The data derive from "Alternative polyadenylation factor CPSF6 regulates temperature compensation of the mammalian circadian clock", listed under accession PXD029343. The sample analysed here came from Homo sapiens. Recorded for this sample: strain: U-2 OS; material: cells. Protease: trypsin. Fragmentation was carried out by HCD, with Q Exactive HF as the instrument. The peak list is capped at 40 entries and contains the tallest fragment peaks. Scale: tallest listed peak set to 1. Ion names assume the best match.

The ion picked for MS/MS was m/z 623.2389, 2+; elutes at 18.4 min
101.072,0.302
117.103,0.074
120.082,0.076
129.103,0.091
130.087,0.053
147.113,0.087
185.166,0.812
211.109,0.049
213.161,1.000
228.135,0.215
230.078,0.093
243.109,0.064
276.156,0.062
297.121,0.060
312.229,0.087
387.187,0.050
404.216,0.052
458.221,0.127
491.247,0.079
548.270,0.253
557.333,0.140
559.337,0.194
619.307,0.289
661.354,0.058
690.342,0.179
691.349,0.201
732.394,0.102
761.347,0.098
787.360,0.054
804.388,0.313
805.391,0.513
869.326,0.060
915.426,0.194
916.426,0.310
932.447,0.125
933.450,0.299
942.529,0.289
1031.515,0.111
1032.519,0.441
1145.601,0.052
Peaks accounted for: 120.082 -> imm(F), 230.078 -> b(2), 869.326 -> y(7)
Match: DNFDEM(ox)DTSR
Confidence: possible
Measured neutral mass: 1244.463 Da
Looks chimeric with: VLVQNAAGSQEK, charge 2, m/z 622.34; its peaks: 147.113 -> y(1), 213.161 -> b(2), 276.156 -> y(2), 312.229 -> b(3), 404.216 -> y(3), 491.247 -> y(4), 548.270 -> y(5), 619.307 -> y(6), 690.342 -> y(7), 804.388 -> y(8), 932.447 -> y(9), 1031.515 -> y(10)